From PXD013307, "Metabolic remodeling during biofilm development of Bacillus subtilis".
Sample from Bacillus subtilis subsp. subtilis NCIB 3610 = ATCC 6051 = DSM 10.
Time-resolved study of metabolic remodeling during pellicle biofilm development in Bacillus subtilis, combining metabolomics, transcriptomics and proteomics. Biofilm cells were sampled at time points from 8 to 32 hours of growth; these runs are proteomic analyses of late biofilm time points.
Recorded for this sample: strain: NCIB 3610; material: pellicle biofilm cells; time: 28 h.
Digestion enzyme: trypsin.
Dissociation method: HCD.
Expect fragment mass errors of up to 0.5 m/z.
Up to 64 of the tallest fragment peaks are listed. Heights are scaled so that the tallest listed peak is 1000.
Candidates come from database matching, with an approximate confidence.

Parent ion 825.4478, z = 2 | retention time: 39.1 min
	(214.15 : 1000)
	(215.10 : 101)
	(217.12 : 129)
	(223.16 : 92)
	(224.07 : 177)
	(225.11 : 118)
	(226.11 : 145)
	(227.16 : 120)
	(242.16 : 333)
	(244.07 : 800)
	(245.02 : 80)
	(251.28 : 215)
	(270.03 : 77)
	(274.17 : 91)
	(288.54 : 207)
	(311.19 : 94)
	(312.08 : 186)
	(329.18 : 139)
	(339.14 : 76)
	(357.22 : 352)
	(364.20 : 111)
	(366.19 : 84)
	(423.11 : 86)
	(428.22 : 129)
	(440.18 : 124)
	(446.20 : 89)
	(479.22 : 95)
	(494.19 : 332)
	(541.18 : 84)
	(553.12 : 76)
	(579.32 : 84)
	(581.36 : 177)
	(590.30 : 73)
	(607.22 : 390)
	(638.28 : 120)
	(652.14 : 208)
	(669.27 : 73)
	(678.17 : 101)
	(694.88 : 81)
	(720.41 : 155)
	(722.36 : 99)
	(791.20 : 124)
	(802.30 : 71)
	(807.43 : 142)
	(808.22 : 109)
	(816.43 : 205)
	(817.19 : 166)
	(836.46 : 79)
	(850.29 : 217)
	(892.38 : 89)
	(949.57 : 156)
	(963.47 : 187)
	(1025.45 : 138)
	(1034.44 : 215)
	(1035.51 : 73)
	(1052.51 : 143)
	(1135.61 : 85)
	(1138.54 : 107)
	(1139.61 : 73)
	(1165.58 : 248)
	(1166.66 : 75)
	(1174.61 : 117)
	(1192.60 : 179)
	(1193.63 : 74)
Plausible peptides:
* QISEGTAIQDIHLPK - confident
Molecular formula: C72H120N20O24
Monoisotopic mass: 1648.8784 Da
Matched intensity: 58%
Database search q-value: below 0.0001
Protein match: Chromosome-anchoring protein RacA (racA, P45870)
Protein positions: 52-66
Taxon: Bacillus subtilis
Order not shown by the fragments: Q1-I2, P14-K15
Assigned peaks:
	(214.15 : 1000) "a2"
	(215.10 : 101) "n/a"
	(217.12 : 129) "n/a"
	(223.16 : 92) "n/a"
	(224.07 : 177) "b2-H2O"
	(225.11 : 118) "n/a"
	(226.11 : 145) "y2-H2O"
	(227.16 : 120) "n/a"
	(242.16 : 333) "b2"
	(244.07 : 800) "y2"
	(245.02 : 80) "n/a"
	(251.28 : 215) "n/a"
	(270.03 : 77) "n/a"
	(274.17 : 91) "n/a"
	(288.54 : 207) "n/a"
	(311.19 : 94) "b3-H2O"
	(312.08 : 186) "b3-NH3"
	(329.18 : 139) "b3"
	(339.14 : 76) "y3-H2O"
	(357.22 : 352) "y3"
	(364.20 : 111) "n/a"
	(366.19 : 84) "n/a"
	(423.11 : 86) "n/a"
	(428.22 : 129) "n/a"
	(440.18 : 124) "b4-H2O"
	(446.20 : 89) "n/a"
	(479.22 : 95) "n/a"
	(494.19 : 332) "y4"
	(541.18 : 84) "n/a"
	(553.12 : 76) "n/a"
	(579.32 : 84) "n/a"
	(581.36 : 177) "n/a"
	(590.30 : 73) "y5-NH3"
	(607.22 : 390) "y5"
	(638.28 : 120) "n/a"
	(652.14 : 208) "n/a"
	(669.27 : 73) "b7-H2O"
	(678.17 : 101) "n/a"
	(694.88 : 81) "n/a"
	(720.41 : 155) "n/a"
	(722.36 : 99) "y6"
	(791.20 : 124) "n/a"
	(802.30 : 71) "n/a"
	(807.43 : 142) "n/a"
	(808.22 : 109) "n/a"
	(816.43 : 205) "prec-H2O++"
	(817.19 : 166) "n/a"
	(836.46 : 79) "n/a"
	(850.29 : 217) "y7"
	(892.38 : 89) "n/a"
	(949.57 : 156) "n/a"
	(963.47 : 187) "y8"
	(1025.45 : 138) "b10-H2O"
	(1034.44 : 215) "y9"
	(1035.51 : 73) "y9 isotope"
	(1052.51 : 143) "n/a"
	(1135.61 : 85) "y10"
	(1138.54 : 107) "b11-H2O"
	(1139.61 : 73) "n/a"
	(1165.58 : 248) "n/a"
	(1166.66 : 75) "n/a"
	(1174.61 : 117) "y11-H2O"
	(1192.60 : 179) "y11"
	(1193.63 : 74) "y11 isotope"